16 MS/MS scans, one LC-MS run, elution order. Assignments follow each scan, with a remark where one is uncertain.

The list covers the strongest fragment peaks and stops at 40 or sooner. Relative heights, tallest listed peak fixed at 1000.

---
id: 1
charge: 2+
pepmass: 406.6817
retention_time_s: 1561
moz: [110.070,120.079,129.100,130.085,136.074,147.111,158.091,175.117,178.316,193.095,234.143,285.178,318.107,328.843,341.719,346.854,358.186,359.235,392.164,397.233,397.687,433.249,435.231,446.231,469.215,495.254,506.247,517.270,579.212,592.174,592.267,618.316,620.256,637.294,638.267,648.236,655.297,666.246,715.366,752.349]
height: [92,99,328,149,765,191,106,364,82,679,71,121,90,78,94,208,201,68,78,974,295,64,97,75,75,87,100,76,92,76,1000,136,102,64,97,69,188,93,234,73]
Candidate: GYD[Dehydrated]FGGSK 90%
Peak identities: 147.111 (y1+ +K); 234.143 (y2+ +S); 495.254 (y5+ +FGG); 592.267 (y6+ +D[Dehydrated]); 318.107 (b3+ +GYD[Dehydrated]); 579.212 (b6+ +FGG); 666.246 (b7+ +S); 129.100 (y1-H2O+); 130.085 (y1-NH3+); 648.236 (b7-H2O+); 193.095 (a2+); 120.079 (F immonium); 136.074 (Y immonium)

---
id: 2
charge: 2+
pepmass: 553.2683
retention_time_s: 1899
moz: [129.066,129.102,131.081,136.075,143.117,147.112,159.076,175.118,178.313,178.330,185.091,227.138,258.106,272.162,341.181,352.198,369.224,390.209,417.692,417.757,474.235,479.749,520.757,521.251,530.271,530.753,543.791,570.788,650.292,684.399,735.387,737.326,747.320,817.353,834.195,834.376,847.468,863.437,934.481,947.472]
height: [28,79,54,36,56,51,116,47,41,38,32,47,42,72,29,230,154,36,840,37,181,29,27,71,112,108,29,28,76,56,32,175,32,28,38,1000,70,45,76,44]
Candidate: SALPSEMQSR 99%
Peak identities: 175.118 (y1+ +R); 390.209 (y3+ +QS); 521.251 (y4+ +M); 650.292 (y5+ +E); 737.326 (y6+ +S); 834.376 (y7+ +P); 417.692 (y7++); 947.472 (y8+ +L); 474.235 (y8++); 159.076 (b2+ +SA); 272.162 (b3+ +L); 817.353 (y7-NH3+); 131.081 (a2+); 185.091 (int(PS))

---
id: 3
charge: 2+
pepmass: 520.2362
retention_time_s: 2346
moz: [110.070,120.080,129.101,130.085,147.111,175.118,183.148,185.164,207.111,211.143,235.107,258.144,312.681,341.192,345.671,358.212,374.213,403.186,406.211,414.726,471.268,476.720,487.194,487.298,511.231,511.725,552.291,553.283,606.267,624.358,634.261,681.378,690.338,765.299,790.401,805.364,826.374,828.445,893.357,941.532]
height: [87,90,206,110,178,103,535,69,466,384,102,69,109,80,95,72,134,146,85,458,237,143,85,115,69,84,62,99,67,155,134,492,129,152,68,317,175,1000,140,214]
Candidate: SFDHFMQK 99%
Peak identities: 147.111 (y1+ +K); 406.211 (y3+ +MQ); 553.283 (y4+ +F); 690.338 (y5+ +H); 345.671 (y5++); 805.364 (y6+ +D); 403.186 (y6++); 476.720 (y7++ +F); 235.107 (b2+ +SF); 487.194 (b4+ +DH); 634.261 (b5+ +F); 765.299 (b6+ +M); 893.357 (b7+ +Q); 129.101 (y1-H2O+); 130.085 (y1-NH3+); 258.144 (y2-NH3+); 207.111 (a2+); 606.267 (a5+); 511.231 (precursor-H2O++); 511.725 (precursor-NH3++); 110.070 (H immonium); 120.080 (F immonium)

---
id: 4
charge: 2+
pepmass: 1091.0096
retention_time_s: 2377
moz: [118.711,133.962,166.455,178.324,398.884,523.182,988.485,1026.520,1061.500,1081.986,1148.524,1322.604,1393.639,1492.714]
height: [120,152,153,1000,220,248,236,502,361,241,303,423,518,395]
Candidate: QGSDSTIVASSSPSDSGLSSSPK 60%; or none of these 40%
Peak identities: 1061.500 (y11+); 1148.524 (y12+ +S); 1322.604 (y14+ +SS); 1393.639 (y15+ +A); 1492.714 (y16+ +V); 1081.986 (precursor-H2O++)

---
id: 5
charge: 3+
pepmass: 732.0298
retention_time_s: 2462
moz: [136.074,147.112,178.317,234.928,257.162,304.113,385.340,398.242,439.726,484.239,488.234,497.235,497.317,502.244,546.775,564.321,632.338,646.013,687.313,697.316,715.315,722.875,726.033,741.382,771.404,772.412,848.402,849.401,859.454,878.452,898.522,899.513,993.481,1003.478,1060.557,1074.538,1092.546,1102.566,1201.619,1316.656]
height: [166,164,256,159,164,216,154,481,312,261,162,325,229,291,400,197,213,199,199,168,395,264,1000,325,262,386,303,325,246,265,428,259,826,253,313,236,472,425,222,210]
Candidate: EEYRPVQTVVDHEDVPGPK 90%
Peak identities: 147.112 (y1+ +K); 398.242 (y4+ +PGP); 497.317 (y5+ +V); 741.382 (y7+ +ED); 878.452 (y8+ +H); 439.726 (y8++); 993.481 (y9+ +D); 497.235 (y9++); 1092.546 (y10+ +V); 546.775 (y10++); 1003.478 (b8+); 502.244 (b8++); 1102.566 (b9+ +V); 1201.619 (b10+ +V); 1316.656 (b11+ +D); 849.401 (b14++ +HED); 488.234 (y9-H2O++); 1074.538 (y10-H2O+); 726.033 (precursor-H2O+++); 136.074 (Y immonium)

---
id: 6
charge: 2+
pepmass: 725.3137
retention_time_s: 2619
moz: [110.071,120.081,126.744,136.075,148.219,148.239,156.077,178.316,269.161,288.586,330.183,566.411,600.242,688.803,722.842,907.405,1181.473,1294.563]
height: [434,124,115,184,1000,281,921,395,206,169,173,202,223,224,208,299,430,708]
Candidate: FGNSHGFSSEMLH 85%; or none of these 15%
Peak identities: 156.077 (y1+ +H); 269.161 (y2+ +L); 907.405 (y8+); 600.242 (b6+); 1181.473 (b11+); 1294.563 (b12+ +L); 110.071 (H immonium); 120.081 (F immonium)

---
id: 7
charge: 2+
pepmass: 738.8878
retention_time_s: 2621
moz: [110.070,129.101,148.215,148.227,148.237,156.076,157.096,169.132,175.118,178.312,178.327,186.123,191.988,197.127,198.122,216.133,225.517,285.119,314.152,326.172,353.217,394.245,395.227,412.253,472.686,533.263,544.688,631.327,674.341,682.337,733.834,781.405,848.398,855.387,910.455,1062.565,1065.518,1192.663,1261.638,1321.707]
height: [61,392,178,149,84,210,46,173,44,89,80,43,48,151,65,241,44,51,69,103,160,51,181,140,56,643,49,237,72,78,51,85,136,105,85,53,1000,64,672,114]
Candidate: SKPVPLDVEQVEH 85%; or none of these 15%
Peak identities: 156.076 (y1+ +H); 285.119 (y2+ +E); 855.387 (y7+); 1065.518 (y9+ +PL); 533.263 (y9++); 1261.638 (y11+ +PV); 631.327 (y11++); 216.133 (b2+ +SK); 412.253 (b4+ +PV); 1192.663 (b11+); 1321.707 (b12+ +E); 198.122 (b2-H2O+); 394.245 (b4-H2O+); 395.227 (b4-NH3+); 169.132 (int(PV-CO)); 197.127 (int(PV)); 326.172 (int(PLD)); 682.337 (int(PLDVEQ)); 110.070 (H immonium)

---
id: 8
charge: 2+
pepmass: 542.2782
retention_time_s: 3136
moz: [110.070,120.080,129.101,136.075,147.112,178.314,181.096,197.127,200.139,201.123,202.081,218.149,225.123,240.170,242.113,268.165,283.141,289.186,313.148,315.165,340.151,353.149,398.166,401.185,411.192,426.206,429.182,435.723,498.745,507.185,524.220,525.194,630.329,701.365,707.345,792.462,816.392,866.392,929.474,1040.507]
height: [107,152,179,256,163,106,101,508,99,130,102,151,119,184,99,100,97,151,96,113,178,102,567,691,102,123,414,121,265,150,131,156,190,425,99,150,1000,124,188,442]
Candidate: AT[Dehydrated]LDAC[Nethylmaleimide]IAAK 90%
Peak identities: 147.112 (y1+ +K); 218.149 (y2+ +A); 289.186 (y3+ +A); 630.329 (y5+ +C[Nethylmaleimide]I); 701.365 (y6+ +A); 816.392 (y7+ +D); 929.474 (y8+ +L); 268.165 (b3+ +AT[Dehydrated]L); 129.101 (y1-H2O+); 200.139 (y2-H2O+); 201.123 (y2-NH3+); 240.170 (a3+)

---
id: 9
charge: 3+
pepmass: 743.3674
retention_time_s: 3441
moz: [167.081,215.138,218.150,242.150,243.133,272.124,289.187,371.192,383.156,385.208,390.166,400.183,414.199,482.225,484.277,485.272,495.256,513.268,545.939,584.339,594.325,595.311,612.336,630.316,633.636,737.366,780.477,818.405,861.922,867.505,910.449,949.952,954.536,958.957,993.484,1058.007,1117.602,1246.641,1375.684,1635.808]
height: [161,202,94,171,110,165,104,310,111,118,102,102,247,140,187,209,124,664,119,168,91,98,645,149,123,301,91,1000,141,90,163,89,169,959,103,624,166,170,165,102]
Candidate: IEPS[Dehydrated]PSPYEEYSSHLQLAAK 85%; or none of these 15%
Peak identities: 218.150 (y2+ +AK); 289.187 (y3+ +A); 780.477 (y7+); 867.505 (y8+ +S); 954.536 (y9+ +S); 1117.602 (y10+ +Y); 1246.641 (y11+ +E); 1375.684 (y12+ +E); 1635.808 (y14+ +PY); 818.405 (y14++); 861.922 (y15++ +S); 910.449 (y16++ +P); 993.484 (y18++ +PS[Dehydrated]); 1058.007 (y19++ +E); 243.133 (b2+ +IE); 215.138 (a2+); 737.366 (precursor-H2O+++); 167.081 (int(PS[Dehydrated])); 242.150 (int(LQ)); 390.166 (int(PYE))

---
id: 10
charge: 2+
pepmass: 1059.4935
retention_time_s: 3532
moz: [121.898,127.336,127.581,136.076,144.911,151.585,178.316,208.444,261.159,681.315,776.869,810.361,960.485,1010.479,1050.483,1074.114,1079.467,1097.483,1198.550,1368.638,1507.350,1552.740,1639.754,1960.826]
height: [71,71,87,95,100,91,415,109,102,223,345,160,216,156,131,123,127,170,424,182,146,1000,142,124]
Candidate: YLDSSPSGITSSLESASSSSR 90%
Peak identities: 681.315 (y7+); 810.361 (y8+ +E); 1010.479 (y10+ +SL); 1198.550 (y12+ +TS); 1368.638 (y14+ +GI); 1552.740 (y16+ +PS); 776.869 (y16++); 1639.754 (y17+ +S); 1050.483 (precursor-H2O++); 136.076 (Y immonium)

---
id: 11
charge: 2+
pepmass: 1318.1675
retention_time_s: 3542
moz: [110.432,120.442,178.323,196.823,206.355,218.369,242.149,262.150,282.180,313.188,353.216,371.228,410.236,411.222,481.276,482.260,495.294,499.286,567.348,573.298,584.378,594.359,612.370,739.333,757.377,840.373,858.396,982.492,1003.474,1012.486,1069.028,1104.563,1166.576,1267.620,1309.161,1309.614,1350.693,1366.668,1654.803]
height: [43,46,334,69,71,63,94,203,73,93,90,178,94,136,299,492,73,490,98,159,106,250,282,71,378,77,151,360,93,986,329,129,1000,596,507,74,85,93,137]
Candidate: QLSVAIPSGQNSSVTPSPQPSPVDSR 90%
Peak identities: 262.150 (y2+ +SR); 573.298 (y5+ +PVD); 757.377 (y7+ +PS); 982.492 (y9+ +PQ); 1166.576 (y11+ +PS); 1267.620 (y12+ +T); 1654.803 (y16+); 1012.486 (y20++); 1069.028 (y21++ +I); 242.149 (b2+ +QL); 499.286 (b5+ +SVA); 612.370 (b6+ +I); 1003.474 (y20-H2O++); 410.236 (b4-H2O+); 411.222 (b4-NH3+); 481.276 (b5-H2O+); 482.260 (b5-NH3+); 594.359 (b6-H2O+); 1350.693 (b14-H2O+); 584.378 (a6+); 1309.161 (precursor-H2O++); 282.180 (int(AIP)); 371.228 (int(LSVA))

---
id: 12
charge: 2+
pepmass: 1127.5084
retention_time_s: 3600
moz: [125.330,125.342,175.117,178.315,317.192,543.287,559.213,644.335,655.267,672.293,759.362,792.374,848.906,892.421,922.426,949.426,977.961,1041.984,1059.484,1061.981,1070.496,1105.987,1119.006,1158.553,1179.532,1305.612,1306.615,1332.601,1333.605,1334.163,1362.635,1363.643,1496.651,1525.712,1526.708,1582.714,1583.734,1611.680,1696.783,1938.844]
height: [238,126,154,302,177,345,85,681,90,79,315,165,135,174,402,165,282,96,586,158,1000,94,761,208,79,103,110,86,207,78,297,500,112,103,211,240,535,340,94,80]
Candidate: DGQGNSLGYGFVHYDTPEAAR 99%
Peak identities: 175.117 (y1+ +R); 317.192 (y3+ +AA); 543.287 (y5+ +PE); 644.335 (y6+ +T); 759.362 (y7+ +D); 922.426 (y8+ +Y); 1059.484 (y9+ +H); 1158.553 (y10+ +V); 1305.612 (y11+ +F); 1362.635 (y12+ +G); 1525.712 (y13+ +Y); 1582.714 (y14+ +G); 559.213 (b6+); 672.293 (b7+ +L); 1332.601 (b13+); 655.267 (b7-NH3+); 1119.006 (precursor-NH3++); 1306.615 (y11+ 13C)

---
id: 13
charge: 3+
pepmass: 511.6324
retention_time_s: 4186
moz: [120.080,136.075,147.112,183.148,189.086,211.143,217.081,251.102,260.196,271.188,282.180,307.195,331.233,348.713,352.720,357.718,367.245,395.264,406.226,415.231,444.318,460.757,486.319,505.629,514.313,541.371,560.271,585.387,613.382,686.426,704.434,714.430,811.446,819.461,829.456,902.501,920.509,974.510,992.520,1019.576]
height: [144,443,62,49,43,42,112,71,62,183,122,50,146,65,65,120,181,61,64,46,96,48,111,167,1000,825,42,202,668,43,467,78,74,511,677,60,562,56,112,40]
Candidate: RPLFVTDYPIALK 99%
Peak identities: 147.112 (y1+ +K); 260.196 (y2+ +L); 331.233 (y3+ +A); 444.318 (y4+ +I); 541.371 (y5+ +P); 271.188 (y5++); 704.434 (y6+ +Y); 352.720 (y6++); 819.461 (y7+ +D); 920.509 (y8+ +T); 460.757 (y8++); 1019.576 (y9+ +V); 367.245 (b3+ +RPL); 514.313 (b4+ +F); 613.382 (b5+ +V); 307.195 (b5++); 714.430 (b6+ +T); 357.718 (b6++); 829.456 (b7+ +D); 415.231 (b7++); 992.520 (b8+ +Y); 902.501 (y8-H2O+); 348.713 (b6-H2O++); 811.446 (b7-H2O+); 406.226 (b7-H2O++); 974.510 (b8-H2O+); 486.319 (a4+); 585.387 (a5+); 505.629 (precursor-H2O+++); 183.148 (int(PL-CO)); 189.086 (int(TD-CO)); 211.143 (int(PL)); 217.081 (int(TD)); 282.180 (int(PIA)); 395.264 (int(PIAL)); 120.080 (F immonium); 136.075 (Y immonium)

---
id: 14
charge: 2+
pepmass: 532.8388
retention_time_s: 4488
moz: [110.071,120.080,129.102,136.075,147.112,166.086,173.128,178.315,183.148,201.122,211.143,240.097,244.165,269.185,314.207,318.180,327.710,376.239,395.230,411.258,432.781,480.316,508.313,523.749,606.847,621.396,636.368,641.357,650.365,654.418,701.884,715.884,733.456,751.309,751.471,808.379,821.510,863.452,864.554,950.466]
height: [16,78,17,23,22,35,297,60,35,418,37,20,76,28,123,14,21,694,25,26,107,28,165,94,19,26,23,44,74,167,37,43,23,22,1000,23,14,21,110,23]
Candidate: SLLPPSLIPK 99%
Peak identities: 147.112 (y1+ +K); 244.165 (y2+ +P); 654.418 (y6+); 327.710 (y6++); 751.471 (y7+ +P); 376.239 (y7++); 864.554 (y8+ +L); 432.781 (y8++); 201.122 (b2+ +SL); 314.207 (b3+ +L); 411.258 (b4+ +P); 508.313 (b5+ +P); 821.510 (b8+ +SLI); 129.102 (y1-H2O+); 733.456 (y7-H2O+); 480.316 (y9-H2O++); 173.128 (a2+); 183.148 (int(LP-CO)); 211.143 (int(LP)); 395.230 (int(LPPS))

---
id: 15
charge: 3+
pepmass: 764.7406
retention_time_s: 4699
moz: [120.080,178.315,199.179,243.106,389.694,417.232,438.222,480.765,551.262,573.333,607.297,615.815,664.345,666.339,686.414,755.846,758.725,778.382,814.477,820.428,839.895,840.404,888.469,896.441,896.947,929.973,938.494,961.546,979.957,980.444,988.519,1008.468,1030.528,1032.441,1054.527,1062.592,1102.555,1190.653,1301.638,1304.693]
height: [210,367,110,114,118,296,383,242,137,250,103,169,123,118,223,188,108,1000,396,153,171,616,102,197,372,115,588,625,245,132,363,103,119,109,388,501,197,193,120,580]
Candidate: NDALHLNPINQTFQLRPSLT 99%
Peak identities: 417.232 (y4+); 573.333 (y5+ +R); 686.414 (y6+ +L); 814.477 (y7+ +Q); 961.546 (y8+ +F); 1062.592 (y9+ +T); 1190.653 (y10+ +Q); 1304.693 (y11+ +N); 551.262 (b5+); 664.345 (b6+ +L); 778.382 (b7+ +N); 389.694 (b7++); 438.222 (b8++ +P); 988.519 (b9+ +I); 1102.555 (b10+ +N); 615.815 (b11++ +Q); 666.339 (b12++ +T); 938.494 (b16++); 1030.528 (b18++ +PS); 607.297 (b11-NH3++); 929.973 (b16-NH3++); 758.725 (precursor-H2O+++); 243.106 (int(NQ)); 120.080 (F immonium)

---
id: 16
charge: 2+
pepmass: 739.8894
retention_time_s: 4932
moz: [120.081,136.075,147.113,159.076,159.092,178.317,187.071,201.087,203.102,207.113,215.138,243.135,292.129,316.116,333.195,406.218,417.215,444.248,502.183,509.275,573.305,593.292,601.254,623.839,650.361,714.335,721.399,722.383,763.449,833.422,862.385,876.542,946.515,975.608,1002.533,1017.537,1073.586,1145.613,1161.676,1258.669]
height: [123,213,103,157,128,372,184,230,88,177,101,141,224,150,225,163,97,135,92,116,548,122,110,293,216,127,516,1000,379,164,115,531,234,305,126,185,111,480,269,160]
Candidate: DAEGEVLIQYLAR via the M+2 peak 99%
Peak identities: 650.361 (y5+); 763.449 (y6+ +I); 876.542 (y7+ +L); 975.608 (y8+ +V); 1161.676 (y10+ +GE); 187.071 (b2+ +DA); 316.116 (b3+ +E); 502.183 (b5+ +GE); 601.254 (b6+ +V); 714.335 (b7+ +L); 159.076 (a2+); 136.075 (Y immonium)

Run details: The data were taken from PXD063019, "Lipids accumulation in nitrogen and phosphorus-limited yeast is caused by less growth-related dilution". Species listed for the study: Yarrowia lipolytica and Rhodotorula toruloides. Sample details: strain: IFO0880; material: cells; method: label-free data-dependent acquisition, Orbitrap Fusion Lumos. Protease: trypsin. Fragmentation was carried out by HCD.